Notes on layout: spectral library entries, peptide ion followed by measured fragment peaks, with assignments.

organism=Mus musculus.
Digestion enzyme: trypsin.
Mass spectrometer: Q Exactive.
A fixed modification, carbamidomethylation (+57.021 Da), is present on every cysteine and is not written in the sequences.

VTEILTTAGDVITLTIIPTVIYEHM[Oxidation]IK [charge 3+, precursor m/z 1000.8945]
215.1397   0.29 <int(LT)>
231.0980   0.28 <int(TE)>
298.1769   0.24 <int(PTV)>
312.1561   0.83 <b3-H2O>
330.1663   0.60 <b3>
344.1825   0.41 <int(TEI)>
411.2602   0.19 <int(IPTV)>
415.2556   0.21 <a4>
443.2501   0.46 <b4>
457.2657   0.19 <int(TEIL)>
480.2932   0.16 <y4-CH4SO>
528.3387   0.08 <a5>
544.2933   0.26 <y4>
556.3376   0.09 <b5>
623.8315   0.14 <y10 2+>
640.3382   0.16
658.3433   0.16
673.3354   0.08 <y5>
735.4028   0.08
753.4142   0.17
772.4143   0.08
836.4102   0.20 <y6>
837.3998   0.09
854.4601   0.09
949.4910   0.16 <y7>
1100.5676   0.08 <b11>
1182.6521   0.74 <y10-CH4SO>
1246.6510   1.00 <y10>
1295.7463   0.18 <y11-CH4SO>
1296.7284   0.17 <b13-H2O>
1359.7457   0.36 <y11>
1360.7307   0.33
1409.8274   0.08
1472.8284   0.16 <y12>
1509.8660   0.17 <y13-CH4SO>
1573.8846   0.17 <y13>
1574.8600   0.33
1687.9586   0.15
1788.0016   0.08 <y15>
1789.0040   0.25
Confidence in the match: very strong, 99%

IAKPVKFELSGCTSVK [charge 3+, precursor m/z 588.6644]
129.1027   1.00 <y1-H2O>
130.0867   0.09 <y1-NH3>
136.0761   0.08
147.1131   0.10 <y1>
157.1338   0.11 <a2>
169.1338   0.15
185.1288   0.09 <b2>
187.1448   0.06
197.1294   0.14 <b4-NH3 2+>
200.1399   0.15
215.1394   0.28
233.1656   0.10
243.1336   0.07
308.1611   0.07
325.2219   0.12 <int(KPV)>
326.1716   0.13
379.1982   0.06
397.2097   0.11
426.2479   0.07
515.2869   0.10
579.2817   0.22
586.3178   0.08
601.3334   0.06 <int(PVKFE)>
628.3209   0.07 <y11 2+>
628.8216   0.08 <y11 2+ isotope>
650.3192   0.17
651.3145   0.16 <y6>
699.4124   0.14
726.3819   0.23 <y13 2+>
738.3470   0.27 <y7>
763.4015   0.08
790.9335   0.06
851.4324   0.15 <y8>
871.4919   0.07
914.5092   0.06
915.5116   0.08
935.4844   0.07
980.4717   0.10 <y9>
1127.5427   0.15 <y10>
1255.6362   0.07 <y11>
Confidence in the match: very strong, 99%